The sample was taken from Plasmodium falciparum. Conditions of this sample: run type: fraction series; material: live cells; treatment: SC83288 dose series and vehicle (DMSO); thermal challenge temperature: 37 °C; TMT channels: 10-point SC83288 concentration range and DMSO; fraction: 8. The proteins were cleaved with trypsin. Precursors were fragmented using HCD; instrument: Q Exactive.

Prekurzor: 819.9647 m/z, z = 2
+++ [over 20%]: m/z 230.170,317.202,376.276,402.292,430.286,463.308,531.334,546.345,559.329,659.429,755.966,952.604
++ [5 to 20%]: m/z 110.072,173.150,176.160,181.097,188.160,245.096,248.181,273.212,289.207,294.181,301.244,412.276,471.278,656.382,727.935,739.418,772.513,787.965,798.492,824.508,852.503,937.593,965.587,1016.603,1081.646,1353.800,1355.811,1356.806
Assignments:
y1+: 376.276
y2+: 463.308
b1+: 317.202
b2+: 430.286
b3+: 559.329
b4+: 656.382
y3-CH4SO+: 546.345
y4-CH4SO+: 659.429
y5-CH4SO+: 772.513
y7-CH4SO+: 1016.603
b2-H2O+: 412.276
b5-CH4SO+: 739.418
b6-CH4SO+: 852.503
b7-CH4SO+: 965.587
a1+: 289.207
a2+: 402.292
a3+: 531.334
prec-CH4SO++: 787.965
int. PM(+15.99): 245.096
cleaved tag: 230.170
Best match: (+229.16)-SIEPM(+15.99)IIM(+15.99)SK(+229.16)
How sure: confident
Lower-ranked matches: nothing close
Mods: a TMT 6/10/11-plex tag on the N-terminus, oxidation on M5, oxidation on M8 and a TMT 6/10/11-plex tag on K10 | Error: +0.6 ppm | Matched intensity: 69% | Bonds covered: 6 of 9 | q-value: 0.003 | From protein: Parasitophorous vacuolar protein 5, putative (PF3D7_0925900, Q8I2Q0) | Location: 168-177 | Measured neutral mass: 1637.915 Da | Residues the ladder does not order: M5-M8